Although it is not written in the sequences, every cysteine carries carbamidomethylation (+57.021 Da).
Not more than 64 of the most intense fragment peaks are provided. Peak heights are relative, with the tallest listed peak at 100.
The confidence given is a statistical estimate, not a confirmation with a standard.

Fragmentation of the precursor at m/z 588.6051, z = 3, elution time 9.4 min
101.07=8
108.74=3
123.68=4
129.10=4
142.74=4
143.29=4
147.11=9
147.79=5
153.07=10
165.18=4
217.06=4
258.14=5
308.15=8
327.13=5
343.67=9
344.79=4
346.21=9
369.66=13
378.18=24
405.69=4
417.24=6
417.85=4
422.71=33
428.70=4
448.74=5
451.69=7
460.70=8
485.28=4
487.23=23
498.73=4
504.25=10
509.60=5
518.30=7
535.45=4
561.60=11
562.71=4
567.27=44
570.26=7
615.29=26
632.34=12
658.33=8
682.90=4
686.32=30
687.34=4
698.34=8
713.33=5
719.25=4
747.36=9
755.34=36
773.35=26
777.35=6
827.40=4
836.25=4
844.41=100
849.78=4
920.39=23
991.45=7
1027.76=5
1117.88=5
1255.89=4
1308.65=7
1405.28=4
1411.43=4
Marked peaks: y1 +K = 147.11, y3 +AQ = 346.21, y4 +A = 417.24, y5 +T = 518.30, y6 +N = 632.34, y7 +D = 747.36, y8 +P = 844.41, y8(2+) = 422.71, y9 +M(ox) = 991.45, b4 = 487.23, b5 +Q = 615.29, b5(2+) = 308.15, b6 +A = 686.32, b6(2+) = 343.67, b7 +S = 773.35, b8 +M(ox) = 920.39, b8(2+) = 460.70, y1-H2O = 129.10, y2-NH3 = 258.14, y8-NH3 = 827.40, b7-H2O = 755.34, b7-H2O(2+) = 378.18, b8-H2O(2+) = 451.69, a6 = 658.33, precursor-CH4SO(3+) = 567.27, int(PDN) = 327.13, imm. Q = 101.07
Peptide: RNTDQASM(ox)PDNTAAQK (prob. 99%)
Formula: C68H114N24O29S | Error: +1.7 ppm | Order not shown by the fragments: R1-D4, A14-Q15

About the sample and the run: The specimen is from Homo sapiens. MS/MS fragmentation: HCD.